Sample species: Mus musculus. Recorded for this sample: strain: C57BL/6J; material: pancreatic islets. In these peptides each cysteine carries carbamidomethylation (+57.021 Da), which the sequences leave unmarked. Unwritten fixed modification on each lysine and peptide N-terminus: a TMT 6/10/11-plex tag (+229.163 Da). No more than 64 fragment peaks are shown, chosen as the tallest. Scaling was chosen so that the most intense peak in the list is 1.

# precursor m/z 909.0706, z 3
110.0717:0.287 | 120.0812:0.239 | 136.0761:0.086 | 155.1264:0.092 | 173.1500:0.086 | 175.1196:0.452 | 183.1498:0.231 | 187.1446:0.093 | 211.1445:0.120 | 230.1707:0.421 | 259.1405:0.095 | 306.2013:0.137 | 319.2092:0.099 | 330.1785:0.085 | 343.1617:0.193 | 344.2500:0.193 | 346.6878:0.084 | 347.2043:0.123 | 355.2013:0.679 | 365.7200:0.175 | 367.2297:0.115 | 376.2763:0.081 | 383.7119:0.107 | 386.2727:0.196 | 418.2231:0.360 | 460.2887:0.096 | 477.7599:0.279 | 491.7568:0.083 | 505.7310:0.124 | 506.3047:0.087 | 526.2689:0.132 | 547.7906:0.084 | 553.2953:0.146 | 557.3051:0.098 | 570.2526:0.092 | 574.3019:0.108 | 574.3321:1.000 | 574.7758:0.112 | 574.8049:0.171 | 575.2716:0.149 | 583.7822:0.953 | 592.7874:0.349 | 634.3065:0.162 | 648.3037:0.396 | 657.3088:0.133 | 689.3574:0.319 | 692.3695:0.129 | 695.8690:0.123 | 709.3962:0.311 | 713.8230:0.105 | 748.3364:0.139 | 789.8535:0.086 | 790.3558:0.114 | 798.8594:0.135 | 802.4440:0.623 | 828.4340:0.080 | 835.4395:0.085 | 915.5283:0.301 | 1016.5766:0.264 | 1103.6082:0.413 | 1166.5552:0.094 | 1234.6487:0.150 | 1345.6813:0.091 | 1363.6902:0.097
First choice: RHADGS[Phospho]FS[Phospho]DEMSTILDNLATR (85%); alternatively RHADGS[Phospho]FSDEMS[Phospho]TILDNLATR (15%)
Positional isomers that this scan does not fully resolve.
Chemical formula: C104[13C]4H176N31[15N]O44P2S; Theoretical neutral mass: 2724.1819 Da; Error: +3.0 ppm; Explained intensity: 56%; From protein: Pro-glucagon (Gcg, P55095); Protein positions: 145-165; Protein's organism: Mus musculus; Precursor neutral mass: 2724.190 Da; Residues the ladder does not order: H2-D4, S6-D9, A19-T20
Fragment matches for the first candidate: 175.12 [y1]; 347.20 [y3]; 460.29 [y4]; 574.33 [y5]; 689.36 [y6]; 802.44 [y7]; 915.53 [y8]; 1016.58 [y9]; 1103.61 [y10]; 1234.65 [y11]; 1363.69 [y12]; 386.27 [b1]; 709.40 [b4]; 355.20 [b4^2]; 383.71 [b5^2]; 259.14 [y2-NH3]; 330.18 [y3-NH3]; 557.31 [y5-NH3]; 1345.68 [y12-H2O]; 506.30 [b2-NH3]; 692.37 [b4-NH3]; 346.69 [b4-NH3^2]; 835.44 [b6-H3PO4]; 418.22 [b6-H3PO4^2]; 491.76 [b7-H3PO4^2]; 343.16 [int. LDN]; 110.07 [immonium H]; 120.08 [immonium F]; 230.17 [tag ion]